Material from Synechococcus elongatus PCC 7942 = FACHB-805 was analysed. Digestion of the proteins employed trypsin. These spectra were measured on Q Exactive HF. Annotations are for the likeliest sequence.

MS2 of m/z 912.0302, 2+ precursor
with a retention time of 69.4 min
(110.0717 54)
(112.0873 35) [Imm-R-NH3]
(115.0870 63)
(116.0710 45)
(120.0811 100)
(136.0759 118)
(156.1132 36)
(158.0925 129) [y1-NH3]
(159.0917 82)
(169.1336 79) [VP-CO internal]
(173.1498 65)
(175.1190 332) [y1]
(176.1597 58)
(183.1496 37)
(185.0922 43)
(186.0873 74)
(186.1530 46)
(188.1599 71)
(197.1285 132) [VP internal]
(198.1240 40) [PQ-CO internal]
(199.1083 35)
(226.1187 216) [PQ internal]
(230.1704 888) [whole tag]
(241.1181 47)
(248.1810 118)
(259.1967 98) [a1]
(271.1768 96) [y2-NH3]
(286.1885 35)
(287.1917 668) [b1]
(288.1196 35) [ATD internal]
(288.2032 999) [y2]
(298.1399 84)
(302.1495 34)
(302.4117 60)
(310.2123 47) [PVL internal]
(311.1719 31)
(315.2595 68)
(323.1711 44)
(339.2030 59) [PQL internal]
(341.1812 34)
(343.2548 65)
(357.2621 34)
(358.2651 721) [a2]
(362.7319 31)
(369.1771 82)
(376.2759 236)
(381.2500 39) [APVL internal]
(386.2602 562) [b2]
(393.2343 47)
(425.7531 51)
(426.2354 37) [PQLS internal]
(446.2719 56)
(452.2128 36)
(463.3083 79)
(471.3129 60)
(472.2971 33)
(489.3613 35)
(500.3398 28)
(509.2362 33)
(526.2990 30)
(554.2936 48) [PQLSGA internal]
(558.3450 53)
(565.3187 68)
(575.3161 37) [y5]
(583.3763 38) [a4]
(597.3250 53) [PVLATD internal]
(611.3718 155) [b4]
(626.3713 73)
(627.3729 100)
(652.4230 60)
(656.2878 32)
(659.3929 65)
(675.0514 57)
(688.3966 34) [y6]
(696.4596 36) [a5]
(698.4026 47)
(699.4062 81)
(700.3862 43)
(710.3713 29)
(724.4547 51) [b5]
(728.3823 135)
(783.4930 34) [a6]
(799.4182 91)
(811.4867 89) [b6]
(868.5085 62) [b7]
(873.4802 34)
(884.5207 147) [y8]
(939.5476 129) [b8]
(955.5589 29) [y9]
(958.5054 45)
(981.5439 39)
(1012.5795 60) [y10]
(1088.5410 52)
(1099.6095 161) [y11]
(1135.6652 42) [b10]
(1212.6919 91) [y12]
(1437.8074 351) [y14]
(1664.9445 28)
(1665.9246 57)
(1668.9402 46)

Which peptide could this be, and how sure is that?
(tmt)-GVPQLSGAPVLATDLR
How sure: 99%
Probably mixed in: (tmt)-IQSVADDVDYLK(tmt) (2+, m/z 912.51): 376.2759 [y1]; 471.3129 [b2]; 489.3613 [y2]; 558.3450 [b3]; 652.4230 [y3]; 958.5054 [b7]; 981.5439 [y6]